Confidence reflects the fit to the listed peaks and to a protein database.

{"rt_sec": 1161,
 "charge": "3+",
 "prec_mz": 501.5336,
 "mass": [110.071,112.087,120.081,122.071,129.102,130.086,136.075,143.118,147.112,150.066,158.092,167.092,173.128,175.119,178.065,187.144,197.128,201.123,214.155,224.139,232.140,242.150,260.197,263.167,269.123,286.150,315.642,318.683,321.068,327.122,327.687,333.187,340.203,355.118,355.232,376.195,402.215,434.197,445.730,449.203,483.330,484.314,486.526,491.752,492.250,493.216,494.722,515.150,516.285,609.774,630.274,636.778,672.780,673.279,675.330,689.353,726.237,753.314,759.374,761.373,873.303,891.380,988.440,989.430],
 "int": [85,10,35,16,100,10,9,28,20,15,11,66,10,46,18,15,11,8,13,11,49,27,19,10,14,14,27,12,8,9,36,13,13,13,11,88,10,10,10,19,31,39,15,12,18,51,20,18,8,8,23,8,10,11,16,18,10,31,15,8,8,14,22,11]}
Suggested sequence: H[+57.0215]C[+57.0215]C[+57.0215]PGGFHC[+57.0215]SAR [toss-up, 45%]; [+57.0215]-HC[+57.0215]C[+57.0215]PGGFHC[+57.0215]SAR [toss-up, 40%]
Neutral mass: 1501.579 Da
Interpreted peaks under the best match: 110.071 = H immonium, 112.087 = R-NH3 immonium, 120.081 = F immonium, 158.092 = y1-NH3+, 167.092 = a1+, 175.119 = y1+, 178.065 = b2++, 315.642 = y5++, 327.122 = a2+, 333.187 = y3+, 355.118 = b2+, 493.216 = y4+, 494.722 = y9++, 515.150 = b3+, 630.274 = y5+, 726.237 = b6+, 873.303 = b7+, 891.380 = y8+, 988.440 = y9+

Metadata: The sample was digested using trypsin. Acquired on Q Exactive with HCD.